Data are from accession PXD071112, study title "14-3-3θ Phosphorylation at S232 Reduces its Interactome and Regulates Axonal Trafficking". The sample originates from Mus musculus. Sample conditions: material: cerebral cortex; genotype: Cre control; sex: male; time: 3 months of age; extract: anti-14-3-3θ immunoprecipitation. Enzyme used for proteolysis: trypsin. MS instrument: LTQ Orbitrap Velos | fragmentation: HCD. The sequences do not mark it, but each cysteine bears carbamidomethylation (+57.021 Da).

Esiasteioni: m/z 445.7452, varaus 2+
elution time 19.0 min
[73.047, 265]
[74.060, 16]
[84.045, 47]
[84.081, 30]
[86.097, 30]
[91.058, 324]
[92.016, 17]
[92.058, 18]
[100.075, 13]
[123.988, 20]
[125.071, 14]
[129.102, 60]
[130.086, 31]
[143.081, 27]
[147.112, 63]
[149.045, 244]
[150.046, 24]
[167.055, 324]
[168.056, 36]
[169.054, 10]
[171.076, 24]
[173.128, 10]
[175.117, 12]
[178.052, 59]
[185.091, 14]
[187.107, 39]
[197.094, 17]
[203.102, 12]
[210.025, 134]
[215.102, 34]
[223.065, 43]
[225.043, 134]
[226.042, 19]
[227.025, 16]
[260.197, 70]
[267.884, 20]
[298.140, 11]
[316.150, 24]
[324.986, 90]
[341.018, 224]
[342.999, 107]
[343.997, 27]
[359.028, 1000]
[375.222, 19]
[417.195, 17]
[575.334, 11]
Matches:
  (+26)-TSTTVDLK	possible
Measured neutral mass: 889.476 Da
Assigned peaks: {"imm. T": 74.060, "imm. K-NH3": 84.081, "imm. L/I": 86.097, "a1": 100.075, "y1-H2O": 129.102, "y1-NH3": 130.086, "y1": 147.112, "a2": 187.107, "b2-H2O": 197.094, "b2": 215.102, "y2": 260.197, "b3-H2O": 298.140, "b3": 316.150, "y3": 375.222, "b4": 417.195, "y5": 575.334}